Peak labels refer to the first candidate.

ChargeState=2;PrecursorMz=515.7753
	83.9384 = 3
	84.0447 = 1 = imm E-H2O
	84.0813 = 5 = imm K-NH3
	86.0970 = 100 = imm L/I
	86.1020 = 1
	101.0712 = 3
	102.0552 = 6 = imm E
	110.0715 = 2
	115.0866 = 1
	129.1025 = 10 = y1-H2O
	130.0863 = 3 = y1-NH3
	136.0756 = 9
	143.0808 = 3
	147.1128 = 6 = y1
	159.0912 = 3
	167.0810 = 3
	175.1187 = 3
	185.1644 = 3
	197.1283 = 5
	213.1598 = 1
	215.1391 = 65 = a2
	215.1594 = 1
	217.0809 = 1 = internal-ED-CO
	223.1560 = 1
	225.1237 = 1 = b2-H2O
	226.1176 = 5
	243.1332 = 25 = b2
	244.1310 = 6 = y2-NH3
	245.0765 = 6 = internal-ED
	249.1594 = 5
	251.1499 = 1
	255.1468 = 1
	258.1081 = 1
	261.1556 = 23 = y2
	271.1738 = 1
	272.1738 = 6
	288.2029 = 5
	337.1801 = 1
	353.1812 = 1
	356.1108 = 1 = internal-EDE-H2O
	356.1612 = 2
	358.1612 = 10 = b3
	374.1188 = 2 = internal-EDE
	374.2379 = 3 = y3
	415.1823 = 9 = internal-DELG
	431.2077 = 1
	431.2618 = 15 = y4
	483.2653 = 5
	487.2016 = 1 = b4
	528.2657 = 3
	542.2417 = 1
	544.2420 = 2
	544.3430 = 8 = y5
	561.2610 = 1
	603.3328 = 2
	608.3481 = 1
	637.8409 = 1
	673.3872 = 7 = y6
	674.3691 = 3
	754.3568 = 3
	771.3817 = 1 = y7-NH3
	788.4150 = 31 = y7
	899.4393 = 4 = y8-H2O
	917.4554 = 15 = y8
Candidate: LEDELGINK (0.99)
Calculated mass: 1029.5342 Da; Share of listed intensity explained: 79%; Cleavages seen: 8 of 8; Protein: Tropomyosin (PSYICH_LOCUS13360, A0A9P0GL25); Taxon: Psylliodes chrysocephalus; Observed mass: 1029.536 Da

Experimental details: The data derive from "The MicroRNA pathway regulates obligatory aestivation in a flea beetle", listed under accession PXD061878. The sample was obtained from Psylliodes chrysocephalus. Sample details: material: whole body, adult females (pool of 4). Proteolysis was carried out with trypsin. Acquisition details: instrument Q Exactive, fragmentation HCD.